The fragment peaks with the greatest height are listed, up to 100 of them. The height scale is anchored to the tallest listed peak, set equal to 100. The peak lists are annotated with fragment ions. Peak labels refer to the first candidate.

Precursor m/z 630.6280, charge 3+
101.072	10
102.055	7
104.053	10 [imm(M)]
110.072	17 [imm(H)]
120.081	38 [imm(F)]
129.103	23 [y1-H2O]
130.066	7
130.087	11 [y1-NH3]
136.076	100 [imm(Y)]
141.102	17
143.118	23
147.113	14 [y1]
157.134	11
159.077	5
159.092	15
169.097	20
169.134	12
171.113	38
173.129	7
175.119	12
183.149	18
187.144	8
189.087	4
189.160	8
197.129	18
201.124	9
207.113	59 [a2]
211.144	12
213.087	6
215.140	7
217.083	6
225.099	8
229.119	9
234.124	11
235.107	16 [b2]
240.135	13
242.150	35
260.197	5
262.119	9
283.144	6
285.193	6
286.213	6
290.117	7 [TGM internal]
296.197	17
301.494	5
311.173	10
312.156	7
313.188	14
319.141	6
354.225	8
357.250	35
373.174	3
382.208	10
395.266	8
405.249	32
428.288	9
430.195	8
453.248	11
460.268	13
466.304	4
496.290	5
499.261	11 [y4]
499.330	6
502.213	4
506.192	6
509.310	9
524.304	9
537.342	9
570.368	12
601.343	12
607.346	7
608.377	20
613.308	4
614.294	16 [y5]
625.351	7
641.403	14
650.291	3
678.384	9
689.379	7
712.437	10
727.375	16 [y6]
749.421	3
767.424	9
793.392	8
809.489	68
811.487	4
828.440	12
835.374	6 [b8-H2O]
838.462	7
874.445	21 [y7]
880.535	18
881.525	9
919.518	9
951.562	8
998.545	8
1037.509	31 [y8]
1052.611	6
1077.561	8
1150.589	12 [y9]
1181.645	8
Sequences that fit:
* AYTDTGMIYFIDHNTK (confidence 0.98)
Modified residues: none; Formula: C85H124N20O27S; Precursor error: -2.3 ppm; Matched intensity: 31%; Backbone bonds with an ion: 8 of 15; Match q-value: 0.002; Peptide ends: one end was not made by the enzyme; Residues the ladder does not order: A1-Y2, T3-M7, H13-T15

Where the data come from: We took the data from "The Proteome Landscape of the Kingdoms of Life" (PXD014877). Sample conditions: organism: Gallus gallus; fraction: high-pH fraction 7. Enzyme used for proteolysis: trypsin. Data were collected with HCD fragmentation on Q Exactive.